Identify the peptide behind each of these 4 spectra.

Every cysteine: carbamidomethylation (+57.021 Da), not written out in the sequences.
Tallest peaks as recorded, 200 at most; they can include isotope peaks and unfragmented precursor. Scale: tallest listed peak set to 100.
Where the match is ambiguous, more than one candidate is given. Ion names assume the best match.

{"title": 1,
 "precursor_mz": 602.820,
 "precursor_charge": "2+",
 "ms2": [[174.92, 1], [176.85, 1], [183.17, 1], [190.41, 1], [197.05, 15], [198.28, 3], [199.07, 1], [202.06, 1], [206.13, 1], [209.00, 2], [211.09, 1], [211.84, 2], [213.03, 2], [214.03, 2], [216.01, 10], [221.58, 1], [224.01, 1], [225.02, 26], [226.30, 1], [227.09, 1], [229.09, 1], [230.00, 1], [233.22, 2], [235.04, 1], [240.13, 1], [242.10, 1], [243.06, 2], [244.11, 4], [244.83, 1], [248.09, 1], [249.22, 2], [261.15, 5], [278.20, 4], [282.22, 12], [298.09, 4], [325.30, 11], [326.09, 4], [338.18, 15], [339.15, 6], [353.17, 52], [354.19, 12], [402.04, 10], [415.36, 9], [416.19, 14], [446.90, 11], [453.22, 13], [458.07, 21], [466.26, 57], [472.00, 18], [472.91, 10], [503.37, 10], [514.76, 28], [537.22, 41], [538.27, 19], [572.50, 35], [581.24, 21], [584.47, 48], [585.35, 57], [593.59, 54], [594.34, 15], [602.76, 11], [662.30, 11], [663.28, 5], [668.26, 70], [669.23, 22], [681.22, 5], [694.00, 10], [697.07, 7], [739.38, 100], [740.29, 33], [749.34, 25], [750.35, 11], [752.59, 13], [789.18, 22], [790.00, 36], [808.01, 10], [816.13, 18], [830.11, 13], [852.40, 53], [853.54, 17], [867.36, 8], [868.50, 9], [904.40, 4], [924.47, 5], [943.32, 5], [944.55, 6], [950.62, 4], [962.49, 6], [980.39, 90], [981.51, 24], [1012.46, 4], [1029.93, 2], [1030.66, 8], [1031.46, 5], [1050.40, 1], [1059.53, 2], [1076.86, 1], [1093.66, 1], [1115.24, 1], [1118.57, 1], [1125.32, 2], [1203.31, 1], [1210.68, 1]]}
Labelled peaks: a_2 (197.05); b_2 (225.02); b_3 (282.22); y_2 (338.18); b_4 (353.17); b_4 isotope (354.19); y_3 (453.22); b_5 (466.26); b_6 (537.22); b_6 isotope (538.27); y_4 (581.24); prec-H2O++ (593.59); y_5 (668.26); y_5 isotope (669.23); y_6 (739.38); y_6 isotope (740.29); y_7 (852.40); y_7 isotope (853.54); b_9 (867.36); y_9-H2O (962.49); y_9 (980.39); y_9 isotope (981.51); b_10-H2O (1012.46); b_10 (1030.66); b_10 isotope (1031.46)
Shortlist: {"(+26.02)-VVGALASQDYR": "highly likely, 90%"}
PTMs: an acetaldehyde adduct on the N-terminus | Explained intensity: 56% | Bond coverage: 9 of 10 | From protein: Ataxin-1-like (ATXN1L, P0C7T5)

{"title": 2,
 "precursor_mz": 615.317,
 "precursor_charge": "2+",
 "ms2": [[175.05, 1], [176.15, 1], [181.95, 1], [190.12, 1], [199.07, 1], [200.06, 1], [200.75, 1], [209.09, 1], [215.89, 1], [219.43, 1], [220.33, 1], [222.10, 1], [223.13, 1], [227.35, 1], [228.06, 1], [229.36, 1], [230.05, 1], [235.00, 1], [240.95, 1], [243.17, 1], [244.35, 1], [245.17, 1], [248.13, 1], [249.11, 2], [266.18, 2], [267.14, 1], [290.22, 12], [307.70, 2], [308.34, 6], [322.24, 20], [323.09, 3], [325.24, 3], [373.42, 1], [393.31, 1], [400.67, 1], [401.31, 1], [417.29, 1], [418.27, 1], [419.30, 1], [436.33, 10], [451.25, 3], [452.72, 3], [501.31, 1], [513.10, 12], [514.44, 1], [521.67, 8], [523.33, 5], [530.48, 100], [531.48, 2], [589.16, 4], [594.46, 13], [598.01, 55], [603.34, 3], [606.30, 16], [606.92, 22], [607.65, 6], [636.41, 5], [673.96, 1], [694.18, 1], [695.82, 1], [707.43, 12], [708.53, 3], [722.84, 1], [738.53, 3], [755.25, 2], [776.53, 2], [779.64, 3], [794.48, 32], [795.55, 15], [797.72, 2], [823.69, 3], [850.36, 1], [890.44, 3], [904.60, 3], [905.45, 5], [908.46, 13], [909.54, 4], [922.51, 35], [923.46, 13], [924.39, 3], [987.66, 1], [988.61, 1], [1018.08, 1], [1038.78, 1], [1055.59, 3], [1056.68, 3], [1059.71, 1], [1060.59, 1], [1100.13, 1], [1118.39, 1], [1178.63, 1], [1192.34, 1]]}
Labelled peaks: b_3-H2O (290.22); b_3 (308.34); y_2 (322.24); b_4 (436.33); y_3 (451.25); b_5 (523.33); y_8++ (530.48); y_4 (594.46); prec-H2O++ (606.30); b_6 (636.41); y_5 (707.43); y_5 isotope (708.53); b_7 (779.64); y_6 (794.48); y_6 isotope (795.55); b_8-H2O (890.44); y_7-H2O (904.60); y_7-NH3 (905.45); b_8 (908.46); b_8 isotope (909.54); y_7 (922.51); y_7 isotope (923.46); b_9 (1055.59)
Shortlist: {"GLHQSIE(+14.02)EFR": "highly likely, 85%", "something unlisted": "less likely, 15%"}
PTMs: methylation on E7 | Explained intensity: 66% | Bond coverage: 8 of 9 | From protein: Plectin (PLEC, Q15149)

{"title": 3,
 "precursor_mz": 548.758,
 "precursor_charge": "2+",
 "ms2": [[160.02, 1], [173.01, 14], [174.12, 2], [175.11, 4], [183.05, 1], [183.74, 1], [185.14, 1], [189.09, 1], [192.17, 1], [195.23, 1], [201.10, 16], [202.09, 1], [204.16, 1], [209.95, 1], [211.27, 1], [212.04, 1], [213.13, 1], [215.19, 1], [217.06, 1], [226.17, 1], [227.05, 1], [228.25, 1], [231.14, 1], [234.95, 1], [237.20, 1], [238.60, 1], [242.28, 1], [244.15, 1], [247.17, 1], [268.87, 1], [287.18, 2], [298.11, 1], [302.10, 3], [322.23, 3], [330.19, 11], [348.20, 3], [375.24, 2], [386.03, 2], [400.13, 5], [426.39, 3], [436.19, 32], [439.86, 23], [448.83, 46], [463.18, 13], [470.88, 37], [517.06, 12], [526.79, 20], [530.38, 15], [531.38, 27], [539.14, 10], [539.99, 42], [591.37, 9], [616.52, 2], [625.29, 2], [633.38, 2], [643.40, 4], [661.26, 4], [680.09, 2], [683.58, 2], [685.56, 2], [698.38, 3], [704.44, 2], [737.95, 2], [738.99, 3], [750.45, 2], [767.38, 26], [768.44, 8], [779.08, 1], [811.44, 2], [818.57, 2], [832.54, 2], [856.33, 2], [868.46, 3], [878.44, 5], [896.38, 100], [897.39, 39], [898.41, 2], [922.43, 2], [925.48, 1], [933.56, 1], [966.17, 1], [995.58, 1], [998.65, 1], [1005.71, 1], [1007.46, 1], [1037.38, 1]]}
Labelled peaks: a_2 (173.01); y_1 (175.11); b_2 (201.10); a_3 (302.10); y_2 (322.23); b_3 (330.19); y_3 (436.19); y_6-H2O++ (439.86); y_6++ (448.83); prec-H2O++ (539.99); a_5 (633.38); b_5-H2O (643.40); b_5 (661.26); y_5-NH3 (750.45); y_5 (767.38); y_5 isotope (768.44); y_6-H2O (878.44); y_6 (896.38); y_6 isotope (897.39)
Shortlist: {"TVEW(+31.99)LNM(+15.99)R": "highly likely, 90%"}
PTMs: dioxidation on W4 and oxidation on M7 | Explained intensity: 64% | Bond coverage: 5 of 7

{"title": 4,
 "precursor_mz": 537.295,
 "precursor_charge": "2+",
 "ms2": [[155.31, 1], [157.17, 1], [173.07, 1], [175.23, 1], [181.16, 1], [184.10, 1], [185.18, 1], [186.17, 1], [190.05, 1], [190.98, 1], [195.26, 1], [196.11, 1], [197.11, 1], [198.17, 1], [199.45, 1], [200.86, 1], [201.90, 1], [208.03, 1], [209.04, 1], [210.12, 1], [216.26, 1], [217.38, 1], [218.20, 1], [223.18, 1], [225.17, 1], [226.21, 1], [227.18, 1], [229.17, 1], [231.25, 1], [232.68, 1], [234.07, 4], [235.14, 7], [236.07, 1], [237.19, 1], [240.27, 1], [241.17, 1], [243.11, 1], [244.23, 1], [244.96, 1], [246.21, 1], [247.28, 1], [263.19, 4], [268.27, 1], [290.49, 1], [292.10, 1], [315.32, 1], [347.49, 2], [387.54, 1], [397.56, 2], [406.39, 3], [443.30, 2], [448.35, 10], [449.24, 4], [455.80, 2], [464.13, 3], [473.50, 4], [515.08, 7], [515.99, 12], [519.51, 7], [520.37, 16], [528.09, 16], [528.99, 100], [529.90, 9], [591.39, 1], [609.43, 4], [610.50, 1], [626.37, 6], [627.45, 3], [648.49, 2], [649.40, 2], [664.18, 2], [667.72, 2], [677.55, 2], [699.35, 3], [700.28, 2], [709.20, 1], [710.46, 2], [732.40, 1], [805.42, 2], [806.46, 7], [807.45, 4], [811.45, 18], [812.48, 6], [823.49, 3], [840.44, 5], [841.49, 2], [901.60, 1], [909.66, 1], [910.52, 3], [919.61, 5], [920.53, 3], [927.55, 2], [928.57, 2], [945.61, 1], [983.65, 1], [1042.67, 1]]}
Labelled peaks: y_2 (234.07); y_4 (448.35); y_4 isotope (449.24); prec-H2O++ (528.09); b_5-NH3 (609.43); b_5-NH3 isotope (610.50); b_5 (626.37); b_5 isotope (627.45); y_6 (677.55); b_6-NH3 (710.46); y_7 (806.46); y_7 isotope (807.45); b_7-NH3 (823.49); b_7 (840.44); b_7 isotope (841.49); b_8-NH3 (910.52); y_8 (919.61); y_8 isotope (920.53); b_8 (927.55)
Shortlist: {"(+26.02)-KLENDTISK": "highly likely, 85%", "something unlisted": "less likely, 15%"}
PTMs: an acetaldehyde adduct on the N-terminus | Explained intensity: 26% | Bond coverage: 6 of 8 | From protein: Coiled-coil domain-containing protein 6 (CCDC6, Q16204)

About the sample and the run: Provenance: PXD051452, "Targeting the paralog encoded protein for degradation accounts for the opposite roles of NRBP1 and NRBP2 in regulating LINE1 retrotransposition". Species: Homo sapiens. Proteins were proteolysed with trypsin. Expect fragment mass errors of up to 0.5 m/z.